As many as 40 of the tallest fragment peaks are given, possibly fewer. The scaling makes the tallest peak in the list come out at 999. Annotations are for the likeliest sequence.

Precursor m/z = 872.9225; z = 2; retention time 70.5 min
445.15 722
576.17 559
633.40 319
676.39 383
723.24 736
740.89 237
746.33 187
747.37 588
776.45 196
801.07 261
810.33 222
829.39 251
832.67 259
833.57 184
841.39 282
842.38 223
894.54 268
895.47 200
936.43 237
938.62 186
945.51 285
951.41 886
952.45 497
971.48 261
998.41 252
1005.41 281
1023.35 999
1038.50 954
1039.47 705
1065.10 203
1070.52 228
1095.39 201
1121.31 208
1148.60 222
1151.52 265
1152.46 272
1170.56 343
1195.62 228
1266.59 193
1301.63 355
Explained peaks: 576.17 b5-H2O or y11^2, 676.39 y6, 740.89 y14-H2O^2, 747.37 y7, 776.45 b7-H2O, 894.54 y8, 951.41 y9, 952.45 y9 isotope, 998.41 b9, 1038.50 y10, 1039.47 y10 isotope, 1151.52 y11, 1266.59 y12
Sequence: VFMTDLSGFADAAIMR - 0.90
Modified residues: none
Molecular formula: C77H121N19O23S2
Calculated monoisotopic mass: 1743.8324 Da
Error: -1.1 ppm
Protein match: Cleavage and polyadenylation specificity factor subunit 2 (TCDM_02045, V5BSW5)
Residues: 51-66
Organism: Trypanosoma cruzi
Measured neutral mass: 1743.830 Da

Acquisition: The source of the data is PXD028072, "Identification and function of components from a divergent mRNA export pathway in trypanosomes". The material is from Trypanosoma cruzi Dm28c. The digesting enzyme was trypsin. Measured on LTQ Orbitrap XL ETD. MS2 resolution: low (0.5 m/z tolerance).